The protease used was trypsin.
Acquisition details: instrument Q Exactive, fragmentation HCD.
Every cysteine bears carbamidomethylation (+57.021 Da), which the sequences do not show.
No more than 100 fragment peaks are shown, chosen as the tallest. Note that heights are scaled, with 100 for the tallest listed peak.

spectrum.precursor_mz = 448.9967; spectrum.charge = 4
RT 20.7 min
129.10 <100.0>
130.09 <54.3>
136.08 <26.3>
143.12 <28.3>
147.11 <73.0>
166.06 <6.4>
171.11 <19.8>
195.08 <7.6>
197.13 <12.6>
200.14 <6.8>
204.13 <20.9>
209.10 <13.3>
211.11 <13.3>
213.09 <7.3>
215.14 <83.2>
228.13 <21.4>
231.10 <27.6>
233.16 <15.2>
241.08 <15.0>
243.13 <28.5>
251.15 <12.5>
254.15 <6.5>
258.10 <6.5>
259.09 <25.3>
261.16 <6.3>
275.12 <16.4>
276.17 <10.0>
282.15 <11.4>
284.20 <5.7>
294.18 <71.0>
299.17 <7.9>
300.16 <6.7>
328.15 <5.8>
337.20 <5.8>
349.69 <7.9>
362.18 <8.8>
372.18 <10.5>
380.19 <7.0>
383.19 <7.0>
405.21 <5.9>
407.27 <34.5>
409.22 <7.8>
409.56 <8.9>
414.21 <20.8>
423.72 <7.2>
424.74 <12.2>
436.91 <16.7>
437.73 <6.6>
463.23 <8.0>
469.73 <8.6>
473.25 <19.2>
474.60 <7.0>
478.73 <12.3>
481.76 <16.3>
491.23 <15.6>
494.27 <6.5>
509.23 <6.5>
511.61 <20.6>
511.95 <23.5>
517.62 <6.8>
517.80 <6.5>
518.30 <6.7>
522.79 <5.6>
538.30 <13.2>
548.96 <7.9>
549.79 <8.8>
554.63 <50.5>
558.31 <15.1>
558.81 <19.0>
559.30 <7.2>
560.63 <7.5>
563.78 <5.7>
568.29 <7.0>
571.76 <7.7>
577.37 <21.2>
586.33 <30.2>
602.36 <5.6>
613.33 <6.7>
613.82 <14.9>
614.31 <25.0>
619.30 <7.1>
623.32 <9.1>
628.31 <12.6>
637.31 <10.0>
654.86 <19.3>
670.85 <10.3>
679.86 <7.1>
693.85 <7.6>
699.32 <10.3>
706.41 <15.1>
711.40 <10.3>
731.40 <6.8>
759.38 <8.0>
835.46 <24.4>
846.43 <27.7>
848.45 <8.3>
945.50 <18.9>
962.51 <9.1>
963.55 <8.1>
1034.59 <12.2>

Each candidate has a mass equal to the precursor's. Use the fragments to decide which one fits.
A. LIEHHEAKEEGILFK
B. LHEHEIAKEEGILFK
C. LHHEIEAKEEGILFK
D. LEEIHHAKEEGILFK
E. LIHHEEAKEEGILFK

Answer: D (LEEIHHAKEEGILFK).

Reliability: very strong, 99%
Fragment ions:
147.11  y(1)
294.18  y(2)
407.27  y(3)
204.13  y(3) 2+
577.37  y(5)
706.41  y(6)
835.46  y(7)
963.55  y(8)
1034.59  y(9)
517.80  y(9) 2+
586.33  y(10) 2+
654.86  y(11) 2+
436.91  y(11) 3+
711.40  y(12) 2+
474.60  y(12) 3+
517.62  y(13) 3+
560.63  y(14) 3+
243.13  b(2)
372.18  b(3)
759.38  b(6)
380.19  b(6) 2+
637.31  b(11) 2+
693.85  b(12) 2+
129.10  y(1)-H2O
130.09  y(1)-NH3
276.17  y(2)-H2O
409.22  y(7)-H2O 2+
628.31  b(11)-H2O 2+
215.14  a(2)
282.15  int. EGI-H2O
284.20  int. GIL
300.16  int. EGI
337.20  int. HAK
509.23  int. EEIH
518.30  y(9) 2+ isotope
Looks chimeric with: VQAVVDELRGEK/3 at m/z 448.25, with b(2) 228.13, b(3) 299.17, y(5) 602.36, y(6) 731.40, y(7) 846.43, y(8) 945.50